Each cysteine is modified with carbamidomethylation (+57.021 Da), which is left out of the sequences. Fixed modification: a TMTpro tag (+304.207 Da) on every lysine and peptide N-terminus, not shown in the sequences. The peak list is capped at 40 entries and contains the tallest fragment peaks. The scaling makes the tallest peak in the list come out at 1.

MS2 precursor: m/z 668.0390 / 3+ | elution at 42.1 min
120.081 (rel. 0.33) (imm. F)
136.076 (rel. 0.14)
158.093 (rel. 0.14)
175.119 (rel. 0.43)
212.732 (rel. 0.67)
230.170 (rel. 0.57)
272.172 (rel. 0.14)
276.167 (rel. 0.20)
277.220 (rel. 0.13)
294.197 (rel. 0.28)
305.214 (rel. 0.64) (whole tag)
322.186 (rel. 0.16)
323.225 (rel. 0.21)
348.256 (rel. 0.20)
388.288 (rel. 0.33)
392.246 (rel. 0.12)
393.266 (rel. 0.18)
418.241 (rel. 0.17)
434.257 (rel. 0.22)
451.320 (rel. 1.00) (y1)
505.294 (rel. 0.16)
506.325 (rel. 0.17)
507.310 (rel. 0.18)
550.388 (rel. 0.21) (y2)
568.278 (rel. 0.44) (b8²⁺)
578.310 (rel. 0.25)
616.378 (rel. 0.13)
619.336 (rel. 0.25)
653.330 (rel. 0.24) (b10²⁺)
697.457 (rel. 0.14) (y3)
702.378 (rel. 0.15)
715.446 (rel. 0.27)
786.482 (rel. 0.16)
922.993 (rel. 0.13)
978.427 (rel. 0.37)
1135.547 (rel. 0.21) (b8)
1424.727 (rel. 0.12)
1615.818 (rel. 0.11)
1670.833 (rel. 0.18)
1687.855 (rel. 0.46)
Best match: CLRDGGGDVAFVK
Estimated probability: 0.90
Calculated monoisotopic mass: 2001.0963 Da | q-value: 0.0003 | Precursor neutral mass: 2001.095 Da | Order not fixed by the main ion series: C1-D8, V9-A10

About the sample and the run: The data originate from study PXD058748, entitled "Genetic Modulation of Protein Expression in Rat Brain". Organism(s): Rattus norvegicus. Sample details: material: whole brain. Proteolytic enzyme: trypsin. Setup: Orbitrap Fusion, HCD.